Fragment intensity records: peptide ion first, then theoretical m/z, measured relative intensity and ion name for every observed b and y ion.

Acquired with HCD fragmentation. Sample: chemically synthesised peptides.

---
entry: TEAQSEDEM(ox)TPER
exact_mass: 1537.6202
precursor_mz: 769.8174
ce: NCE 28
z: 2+
peak_list:
  175.119: 8  # y1+
  231.098: 62  # b2+
  302.135: 28  # b3+
  304.162: 2  # y2+
  401.214: 64  # y3+
  430.193: 21  # b4+
  502.262: 22  # y4+
  517.225: 8  # b5+
  555.224: 4  # y9++
  619.254: 15  # y10++
  646.268: 18  # b6+
  649.297: 14  # y5+
  654.772: 37  # y11++
  719.294: 1  # y12++
  761.295: 24  # b7+
  778.340: 15  # y6+
  890.337: 5  # b8+
  893.367: 40  # y7+
  1022.410: 31  # y8+
  1037.373: 5  # b9+
  1109.442: 100  # y9+
  1138.421: 7  # b10+
  1237.500: 17  # y10+
  1308.537: 24  # y11+
  1364.516: 1  # b12+

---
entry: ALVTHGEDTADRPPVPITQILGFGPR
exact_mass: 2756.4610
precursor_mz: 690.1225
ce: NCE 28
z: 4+
peak_list:
  175.119: 7  # y1+
  185.128: 4  # b2+
  272.172: 3  # y2+
  284.197: 2  # b3+
  323.687: 5  # y6++
  329.193: 12  # y3+
  422.874: 1  # b12+++
  444.259: 2  # y8++
  455.225: 2  # b13+++
  462.725: 1  # b9++
  476.262: 15  # y4+
  494.782: 3  # y9++
  520.599: 3  # b15+++
  522.303: 1  # b5+
  533.283: 83  # y5+
  552.950: 6  # b16+++
  590.644: 4  # b17+++
  599.851: 5  # y11++
  624.327: 7  # b18+++
  633.807: 3  # b12++
  646.367: 65  # y6+
  667.013: 2  # b19+++
  684.041: 5  # y19+++
  704.708: 4  # b20+++
  708.367: 2  # b7+
  730.860: 2  # b14++
  742.402: 2  # b21+++
  759.451: 18  # y7+
  780.394: 100  # b15++
  823.394: 2  # b8+
  825.431: 3  # y23+++
  828.921: 2  # b16++
  829.439: 3  # b24+++
  858.454: 5  # y24+++
  885.463: 34  # b17++
  887.510: 11  # y8+
  935.987: 12  # b18++
  988.557: 10  # y9+
  1000.016: 50  # b19++
  1056.558: 16  # b20++
  1141.611: 3  # b22++

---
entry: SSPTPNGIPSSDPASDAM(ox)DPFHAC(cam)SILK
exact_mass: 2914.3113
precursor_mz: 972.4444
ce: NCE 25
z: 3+
peak_list:
  147.113: 2  # y1+
  175.071: 1  # b2+
  260.197: 2  # y2+
  272.124: 1  # b3+
  373.172: 8  # b4+
  414.723: 1  # y7++
  460.313: 1  # y4+
  470.225: 1  # b5+
  536.784: 6  # y9++
  594.298: 1  # y10++
  620.344: 1  # y5+
  641.289: 1  # b7+
  691.381: 4  # y6+
  703.334: 3  # y12++
  754.373: 22  # b8+
  804.363: 2  # y14++
  828.440: 1  # y7+
  888.408: 18  # y16++
  945.922: 2  # y17++
  989.438: 2  # y18++
  1032.954: 2  # y19++
  1072.561: 9  # y9+
  1081.480: 100  # y20++
  1138.022: 2  # y21++
  1166.533: 5  # y22++
  1187.588: 2  # y10+
  1272.081: 20  # y24++
  1322.604: 2  # y25++
  1334.623: 1  # y11+
  1405.660: 2  # y12+
  1775.809: 2  # y16+

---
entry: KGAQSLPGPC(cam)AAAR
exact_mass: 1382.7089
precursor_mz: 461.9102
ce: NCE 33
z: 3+
peak_list:
  175.119: 18  # y1+
  186.124: 3  # b2+
  193.113: 1  # b4++
  236.629: 2  # b5++
  246.156: 6  # y2+
  257.161: 4  # b3+
  274.634: 2  # y5++
  293.171: 2  # b6++
  317.193: 20  # y3+
  323.160: 100  # y6++
  341.698: 1  # b7++
  351.671: 12  # y7++
  370.208: 2  # b8++
  385.219: 11  # b4+
  388.230: 62  # y4+
  400.198: 91  # y8++
  418.735: 1  # b9++
  456.740: 1  # y9++
  472.251: 51  # b5+
  498.750: 1  # b10++
  548.261: 79  # y5+
  585.336: 72  # b6+
  645.314: 70  # y6+
  682.388: 1  # b7+
  702.335: 92  # y7+
  739.410: 37  # b8+
  799.388: 87  # y8+
  996.493: 1  # b10+

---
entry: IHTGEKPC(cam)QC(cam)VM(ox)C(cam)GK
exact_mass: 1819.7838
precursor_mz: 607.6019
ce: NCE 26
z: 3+
peak_list:
  147.113: 2  # y1+
  204.134: 2  # y2+
  251.150: 50  # b2+
  352.198: 6  # b3+
  364.165: 2  # y3+
  511.200: 2  # y4+
  578.224: 8  # y9++
  610.269: 2  # y5+
  642.272: 3  # y10++
  655.803: 3  # b11++
  666.357: 2  # b6+
  735.304: 16  # y12++
  770.299: 3  # y6+
  785.828: 100  # y13++
  854.357: 3  # y14++
  1155.441: 9  # y9+

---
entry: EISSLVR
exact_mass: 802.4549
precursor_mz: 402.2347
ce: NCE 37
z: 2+
peak_list:
  175.119: 59  # y1+
  243.134: 2  # b2+
  274.187: 28  # y2+
  387.271: 31  # y3+
  474.303: 37  # y4+
  561.336: 100  # y5+
  674.420: 2  # y6+

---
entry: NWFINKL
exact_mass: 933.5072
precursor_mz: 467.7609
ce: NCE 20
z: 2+
peak_list:
  132.102: 7  # y1+
  260.197: 5  # y2+
  301.130: 44  # b2+
  317.700: 1  # y5++
  374.240: 13  # y3+
  402.214: 12  # b6++
  410.739: 11  # y6++
  448.198: 16  # b3+
  487.324: 26  # y4+
  561.282: 3  # b4+
  634.392: 100  # y5+
  675.325: 2  # b5+
  803.420: 5  # b6+
  820.472: 3  # y6+

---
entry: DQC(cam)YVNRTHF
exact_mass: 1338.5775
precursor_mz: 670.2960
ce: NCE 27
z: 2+
peak_list:
  166.086: 9  # y1+
  244.093: 78  # b2+
  303.145: 46  # y2+
  404.123: 57  # b3+
  404.193: 11  # y3+
  519.227: 6  # b8++
  548.753: 78  # y8++
  560.294: 19  # y4+
  567.187: 16  # b4+
  587.757: 100  # b9++
  612.783: 59  # y9++
  666.255: 7  # b5+
  674.337: 68  # y5+
  773.405: 58  # y6+
  936.469: 70  # y7+
  1037.447: 39  # b8+
  1096.499: 65  # y8+

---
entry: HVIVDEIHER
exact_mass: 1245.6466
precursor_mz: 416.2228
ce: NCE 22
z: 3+
peak_list:
  175.119: 44  # y1+
  221.114: 39  # y3++
  237.135: 67  # b2+
  277.656: 64  # y4++
  304.162: 22  # y2+
  342.177: 29  # y5++
  347.182: 10  # b6++
  350.219: 10  # b3+
  399.691: 11  # y6++
  441.220: 100  # y3+
  449.225: 21  # y7++
  472.253: 10  # b8++
  505.767: 91  # y8++
  554.305: 21  # y4+
  555.301: 41  # y9++
  564.314: 47  # b5+
  683.347: 10  # y5+
  693.357: 63  # b6+
  798.374: 36  # y6+
  806.441: 20  # b7+
  897.442: 33  # y7+

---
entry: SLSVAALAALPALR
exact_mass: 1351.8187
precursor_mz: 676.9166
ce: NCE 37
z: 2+
peak_list:
  175.119: 20  # y1+
  201.123: 42  # b2+
  288.155: 23  # b3+
  456.293: 27  # y4+
  569.377: 17  # y5+
  640.414: 26  # y6+
  711.451: 54  # y7+
  824.535: 42  # y8+
  895.572: 47  # y9+
  966.609: 100  # y10+
  1065.678: 10  # y11+
  1152.710: 9  # y12+

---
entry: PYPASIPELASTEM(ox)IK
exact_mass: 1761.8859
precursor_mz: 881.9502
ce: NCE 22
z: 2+
peak_list:
  147.113: 1  # y1+
  261.123: 10  # b2+
  358.176: 1  # b3+
  407.232: 1  # y3+
  429.213: 5  # b4+
  516.245: 4  # b5+
  567.789: 1  # y10++
  629.329: 26  # b6+
  637.323: 1  # y5+
  724.355: 3  # y6+
  751.892: 100  # y14++
  795.392: 3  # y7+
  833.424: 6  # y15++
  855.425: 1  # b8+
  908.476: 1  # y8+
  968.509: 2  # b9+
  1037.518: 1  # y9+
  1039.546: 1  # b10+
  1134.571: 57  # y10+
  1247.655: 3  # y11+
  1334.687: 3  # y12+
  1405.724: 1  # y13+
  1502.777: 7  # y14+